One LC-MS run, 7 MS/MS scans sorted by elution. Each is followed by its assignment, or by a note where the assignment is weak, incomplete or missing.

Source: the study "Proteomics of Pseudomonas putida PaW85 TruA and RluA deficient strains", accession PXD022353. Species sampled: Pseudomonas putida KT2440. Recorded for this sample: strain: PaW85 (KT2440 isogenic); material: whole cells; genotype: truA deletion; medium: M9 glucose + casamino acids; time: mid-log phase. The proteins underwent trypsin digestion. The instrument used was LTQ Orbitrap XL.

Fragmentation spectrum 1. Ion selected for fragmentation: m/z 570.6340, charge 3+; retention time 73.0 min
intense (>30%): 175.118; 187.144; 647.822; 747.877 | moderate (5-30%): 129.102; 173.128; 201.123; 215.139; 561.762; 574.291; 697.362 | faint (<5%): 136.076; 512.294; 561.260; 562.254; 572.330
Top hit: TLTVFGENTEKGREK via the M+1 peak (high)
Assignments: 574.291: y10++; 647.822: y11++; 697.362: y12++; 747.877: y13++; 215.139: b2+; 129.102: y1-H2O+; 187.144: a2+; 173.128: int(TV-CO); 201.123: int(TV)

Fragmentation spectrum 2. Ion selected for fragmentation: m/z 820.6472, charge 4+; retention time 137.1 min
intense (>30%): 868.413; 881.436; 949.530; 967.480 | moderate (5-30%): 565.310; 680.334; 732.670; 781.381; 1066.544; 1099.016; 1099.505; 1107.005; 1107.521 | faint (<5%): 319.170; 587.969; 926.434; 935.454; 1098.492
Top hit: QTAMHSELHKQIDYVSSQEVVSTDFVGSR via the M+1 peak (low); alternatively QTAM(+15.99)HSELHKQIDYVASQEVVSTDFVGSR via the M+1 peak (very low)
More than one peptide fits the precursor and some of the fragments.
Assignments (top candidate): 319.170: y3+; 565.310: y5+; 680.334: y6+; 781.381: y7+; 868.413: y8+; 967.480: y9+; 1066.544: y10+; 1107.005: b19++; 926.434: b16-NH3++; 1098.492: b19-NH3++

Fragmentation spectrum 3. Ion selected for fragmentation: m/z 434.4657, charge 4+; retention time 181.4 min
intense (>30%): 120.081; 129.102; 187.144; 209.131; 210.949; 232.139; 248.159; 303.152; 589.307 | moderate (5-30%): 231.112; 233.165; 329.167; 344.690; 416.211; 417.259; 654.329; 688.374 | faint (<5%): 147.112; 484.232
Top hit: unassigned

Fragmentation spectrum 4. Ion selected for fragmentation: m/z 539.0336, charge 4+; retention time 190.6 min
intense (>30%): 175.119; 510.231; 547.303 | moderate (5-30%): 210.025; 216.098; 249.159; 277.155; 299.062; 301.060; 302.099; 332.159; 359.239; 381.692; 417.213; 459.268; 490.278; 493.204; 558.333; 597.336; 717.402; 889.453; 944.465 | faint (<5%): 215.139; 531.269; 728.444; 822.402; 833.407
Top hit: IYASTTNALINTGDGIGMALR via the M+1 peak (high)
Assignments: 175.119: y1+; 359.239: y3+; 490.278: y4+; 547.303: y5+; 717.402: y7+; 889.453: y9+; 277.155: b2+; 822.402: b8+; 417.213: b4-H2O+; 249.159: a2+; 216.098: int(TN)

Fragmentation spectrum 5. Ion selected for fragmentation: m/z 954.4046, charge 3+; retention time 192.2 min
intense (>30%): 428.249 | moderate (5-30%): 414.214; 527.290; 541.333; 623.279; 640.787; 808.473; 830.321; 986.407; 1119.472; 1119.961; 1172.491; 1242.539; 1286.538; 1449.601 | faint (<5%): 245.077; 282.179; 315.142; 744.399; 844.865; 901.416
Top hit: DEIQHPFFEHMYNWGVTAC(+57.02)C(+57.02)YR via the M+1 peak (high)
Assignments: 830.321: y6+; 986.407: y8+; 1172.491: y9+; 1286.538: y10+; 1449.601: y11+; 1119.472: y17++; 245.077: b2+; 623.279: b5+; 640.787: b10++; 844.865: b13++

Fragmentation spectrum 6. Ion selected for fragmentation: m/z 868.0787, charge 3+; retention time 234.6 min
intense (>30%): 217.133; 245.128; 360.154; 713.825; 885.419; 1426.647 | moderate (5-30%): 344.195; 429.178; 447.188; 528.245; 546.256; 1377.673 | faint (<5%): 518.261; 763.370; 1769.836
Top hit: N(+0.98)GLPFDSVPFVPASEHWQGPFDR via the M+2 peak (low)
Assignments: 1426.647: y12+; 713.825: y12++; 763.370: y13++; 1769.836: y15+; 885.419: y15++; 217.133: int(PF-CO); 245.128: int(PF); 344.195: int(VPF); 360.154: int(PFD); 447.188: int(PFDS); 546.256: int(PFDSV)

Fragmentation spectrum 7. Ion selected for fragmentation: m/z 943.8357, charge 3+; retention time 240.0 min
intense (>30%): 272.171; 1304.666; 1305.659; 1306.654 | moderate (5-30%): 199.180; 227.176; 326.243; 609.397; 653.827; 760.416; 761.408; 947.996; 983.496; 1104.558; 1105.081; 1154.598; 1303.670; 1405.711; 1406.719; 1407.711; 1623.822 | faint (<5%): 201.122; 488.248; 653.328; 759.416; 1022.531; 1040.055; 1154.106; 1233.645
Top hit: LLSKNTLLYTEM(+15.99)VTTGALLHN(+0.98)DAHR via the M+1 peak (very low); alternatively LLSKNTLLYTEM(+15.99)VTTGALLHNDAHR via the M+2 peak (very low)
The extra dalton could be deamidation or an isotope peak.
Assignments (top candidate): 1104.558: y10+; 1306.654: y12+; 653.827: y12++; 1405.711: y13+; 227.176: b2+; 1040.055: b19++; 1406.719: b12-NH3+; 199.180: a2+; 1407.711: b12-NH3+ 13C